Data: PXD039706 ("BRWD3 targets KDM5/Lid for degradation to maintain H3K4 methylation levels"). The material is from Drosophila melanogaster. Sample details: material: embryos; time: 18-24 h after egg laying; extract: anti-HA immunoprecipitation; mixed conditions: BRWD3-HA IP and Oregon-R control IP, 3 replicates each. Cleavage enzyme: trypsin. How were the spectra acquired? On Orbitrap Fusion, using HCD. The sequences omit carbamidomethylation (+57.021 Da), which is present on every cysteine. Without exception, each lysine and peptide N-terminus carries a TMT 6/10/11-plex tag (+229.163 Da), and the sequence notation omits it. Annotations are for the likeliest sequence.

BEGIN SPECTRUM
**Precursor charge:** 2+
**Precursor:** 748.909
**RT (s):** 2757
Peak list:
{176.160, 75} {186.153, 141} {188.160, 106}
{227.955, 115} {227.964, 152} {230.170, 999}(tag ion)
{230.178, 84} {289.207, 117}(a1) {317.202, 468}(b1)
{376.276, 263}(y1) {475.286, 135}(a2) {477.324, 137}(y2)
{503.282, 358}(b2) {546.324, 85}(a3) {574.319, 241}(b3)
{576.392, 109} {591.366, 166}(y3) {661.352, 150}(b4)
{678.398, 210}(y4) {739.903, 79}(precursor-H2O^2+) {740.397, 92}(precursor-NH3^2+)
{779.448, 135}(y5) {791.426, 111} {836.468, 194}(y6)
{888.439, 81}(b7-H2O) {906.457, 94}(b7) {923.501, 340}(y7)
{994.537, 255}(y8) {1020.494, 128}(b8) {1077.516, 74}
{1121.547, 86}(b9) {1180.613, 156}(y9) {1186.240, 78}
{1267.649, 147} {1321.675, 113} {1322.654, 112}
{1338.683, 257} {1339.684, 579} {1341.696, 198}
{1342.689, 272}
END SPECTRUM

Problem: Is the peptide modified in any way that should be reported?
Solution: Nope.

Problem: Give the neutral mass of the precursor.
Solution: It comes to 1495.803 Da, via (m/z − 1.00728) × 2.

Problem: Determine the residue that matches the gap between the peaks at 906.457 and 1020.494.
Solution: The residue mass of asparagine (N) is 114.043, which matches the gap of 114.037.

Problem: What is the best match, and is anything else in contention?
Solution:
#1 SWASGTSNTK, probability 99%

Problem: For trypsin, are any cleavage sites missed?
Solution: It has none.

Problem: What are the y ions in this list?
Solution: y1, y2, y3, y4, y5, y6, y7, y8 and y9.

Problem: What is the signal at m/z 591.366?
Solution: Assignment for m/z 591.366: y3, i.e. the last 3 residues (NTK), charge 1+.